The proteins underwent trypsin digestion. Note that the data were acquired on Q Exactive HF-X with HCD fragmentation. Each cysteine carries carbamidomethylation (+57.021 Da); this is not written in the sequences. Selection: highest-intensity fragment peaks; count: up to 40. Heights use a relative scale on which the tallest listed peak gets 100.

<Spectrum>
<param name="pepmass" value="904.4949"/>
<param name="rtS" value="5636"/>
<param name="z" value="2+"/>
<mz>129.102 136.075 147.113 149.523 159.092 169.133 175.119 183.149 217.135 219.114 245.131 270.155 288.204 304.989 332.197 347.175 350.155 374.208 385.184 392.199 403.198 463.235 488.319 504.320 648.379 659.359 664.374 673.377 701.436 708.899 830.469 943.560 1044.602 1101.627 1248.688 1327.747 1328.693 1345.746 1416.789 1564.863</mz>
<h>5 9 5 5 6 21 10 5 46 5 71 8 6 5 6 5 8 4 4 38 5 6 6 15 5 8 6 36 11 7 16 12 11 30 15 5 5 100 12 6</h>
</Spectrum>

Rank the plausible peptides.
1) LMFAPFGTIENVTVLR, 99%

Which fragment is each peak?
175.119 y1 | 217.135 a2 | 219.114 internal FA | 245.131 b2 | 288.204 y2 | 350.155 internal MFA | 392.199 b3 | 403.198 internal PFGT | 463.235 b4 | 488.319 y4 | 664.374 y12-H2O++ | 673.377 y12++ | 701.436 y6 | 708.899 y13++ | 830.469 y7 | 943.560 y8 | 1044.602 y9 | 1101.627 y10 | 1248.688 y11 | 1327.747 y12-H2O | 1345.746 y12 | 1416.789 y13